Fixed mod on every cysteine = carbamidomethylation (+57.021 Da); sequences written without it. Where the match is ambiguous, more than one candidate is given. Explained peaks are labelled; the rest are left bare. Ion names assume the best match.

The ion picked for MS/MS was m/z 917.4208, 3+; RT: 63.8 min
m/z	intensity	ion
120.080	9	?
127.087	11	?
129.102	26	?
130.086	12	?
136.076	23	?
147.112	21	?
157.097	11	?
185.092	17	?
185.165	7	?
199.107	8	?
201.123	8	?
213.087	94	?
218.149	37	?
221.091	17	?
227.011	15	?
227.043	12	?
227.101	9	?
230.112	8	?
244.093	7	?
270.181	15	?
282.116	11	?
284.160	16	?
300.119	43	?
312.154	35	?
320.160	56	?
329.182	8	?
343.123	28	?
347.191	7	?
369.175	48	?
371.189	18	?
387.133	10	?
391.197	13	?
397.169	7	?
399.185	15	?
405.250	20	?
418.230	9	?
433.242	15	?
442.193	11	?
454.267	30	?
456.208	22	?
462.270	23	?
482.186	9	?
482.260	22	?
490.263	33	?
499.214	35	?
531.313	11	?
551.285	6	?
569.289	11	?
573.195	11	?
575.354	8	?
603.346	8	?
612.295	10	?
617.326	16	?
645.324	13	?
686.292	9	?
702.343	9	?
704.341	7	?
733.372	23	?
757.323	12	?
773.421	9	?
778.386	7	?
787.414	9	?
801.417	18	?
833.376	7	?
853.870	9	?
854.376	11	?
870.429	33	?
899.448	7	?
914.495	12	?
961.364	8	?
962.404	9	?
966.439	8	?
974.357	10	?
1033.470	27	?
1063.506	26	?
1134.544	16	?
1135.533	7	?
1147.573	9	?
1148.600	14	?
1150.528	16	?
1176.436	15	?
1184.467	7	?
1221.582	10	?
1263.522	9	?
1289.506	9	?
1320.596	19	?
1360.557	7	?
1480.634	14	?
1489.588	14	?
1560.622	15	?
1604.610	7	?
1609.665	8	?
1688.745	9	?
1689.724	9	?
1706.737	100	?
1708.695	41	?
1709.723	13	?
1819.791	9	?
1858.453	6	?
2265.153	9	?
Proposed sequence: none found
Measured neutral mass: 2749.241 Da

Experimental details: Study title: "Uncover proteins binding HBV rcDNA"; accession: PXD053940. The sample analysed here came from Homo sapiens. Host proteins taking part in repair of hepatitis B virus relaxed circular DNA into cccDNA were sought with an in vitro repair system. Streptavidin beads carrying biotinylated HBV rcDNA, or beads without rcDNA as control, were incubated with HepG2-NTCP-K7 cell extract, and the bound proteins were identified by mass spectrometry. Protease for the digest: trypsin. The fragmentation method was HCD, and the measurements were made on Orbitrap Exploris 480.